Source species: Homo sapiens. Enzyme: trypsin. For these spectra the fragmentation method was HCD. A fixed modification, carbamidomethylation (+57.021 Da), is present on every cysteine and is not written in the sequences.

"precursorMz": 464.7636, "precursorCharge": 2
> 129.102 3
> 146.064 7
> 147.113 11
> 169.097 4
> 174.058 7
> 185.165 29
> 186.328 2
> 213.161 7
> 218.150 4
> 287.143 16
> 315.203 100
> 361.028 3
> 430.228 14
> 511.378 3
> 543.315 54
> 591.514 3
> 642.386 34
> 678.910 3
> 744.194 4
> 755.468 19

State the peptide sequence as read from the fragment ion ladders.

The precursor ion at m/z 464.7636 carries charge 2+, so its neutral mass is 927.513 Da.

y ions, from the C-terminus, starting at water plus a proton (19.018):
y1 147.113: +128.095 = K
y2 218.150: +71.037 = A
y3 315.203: +97.053 = P
y4 430.228: +115.025 = D
y5 543.315: +113.087 = L/I
y6 642.386: +99.071 = V
y7 755.468: +113.082 = L/I
Going from the last y ion to the whole peptide (MH+): 173.05 = M with the terminal +42.01

We read the b series from the N-terminus, starting from a proton (1.007):
b1 174.058: +173.051 = M with the terminal +42.01
b2 287.143: +113.085 = L/I

Spectrum assigned to [+42.0106]-MLVIDPAK (calc. 927.510 Da). These steps cannot tell L from I.

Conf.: high
What each peak is:
147.113 → y1
218.150 → y2
315.203 → y3
430.228 → y4
543.315 → y5
642.386 → y6
755.468 → y7
174.058 → b1
287.143 → b2
129.102 → y1-H2O
146.064 → a1
169.097 → int. PA
185.165 → int. LV-CO
213.161 → int. LV